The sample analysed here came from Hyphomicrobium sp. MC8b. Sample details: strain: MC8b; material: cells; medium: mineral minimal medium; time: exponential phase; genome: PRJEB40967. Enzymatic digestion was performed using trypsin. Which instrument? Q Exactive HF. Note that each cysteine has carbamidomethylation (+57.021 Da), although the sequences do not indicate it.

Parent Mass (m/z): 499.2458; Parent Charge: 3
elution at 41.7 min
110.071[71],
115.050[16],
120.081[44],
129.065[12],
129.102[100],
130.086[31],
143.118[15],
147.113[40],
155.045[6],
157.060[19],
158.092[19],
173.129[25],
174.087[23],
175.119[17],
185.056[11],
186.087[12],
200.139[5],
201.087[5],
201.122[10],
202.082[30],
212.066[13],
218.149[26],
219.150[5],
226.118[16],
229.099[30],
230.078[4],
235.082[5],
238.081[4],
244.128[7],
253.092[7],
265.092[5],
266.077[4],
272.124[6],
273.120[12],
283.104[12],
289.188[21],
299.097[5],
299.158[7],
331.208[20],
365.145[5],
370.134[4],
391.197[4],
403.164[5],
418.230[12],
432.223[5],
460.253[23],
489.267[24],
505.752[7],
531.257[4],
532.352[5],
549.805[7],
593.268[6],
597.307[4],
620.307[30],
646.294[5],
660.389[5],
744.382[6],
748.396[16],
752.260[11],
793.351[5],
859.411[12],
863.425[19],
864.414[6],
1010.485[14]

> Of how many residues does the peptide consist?
The peptide is 14 residues long.

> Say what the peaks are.
147.113: y1, 218.149: y2, 289.188: y3, 418.230: y4, 489.267: y5, 620.307: y6, 748.396: y7, 863.425: y8, 432.223: y8++, 505.752: y9++, 202.082: b2, 129.102: y1-H2O, 130.086: y1-NH3, 200.139: y2-H2O, 201.122: y2-NH3, 185.056: b2-NH3, 299.097: b3-NH3, 370.134: b4-NH3, 174.087: a2, 158.092: int. NA-CO, 186.087: int. NA, 201.087: int. AE, 244.128: int. DK, 272.124: int. AEA, 273.120: int. SNA, 391.197: int. FDK, 403.164: int. MAEA, 120.081: imm(F), 219.150: y2 13C

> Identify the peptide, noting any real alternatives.
NSNAVFDKMAEAAK
Conf.: 99%
Not ruled out: none

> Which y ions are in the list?
y1, y2, y3, y4, y5, y6, y7, y8 and y9.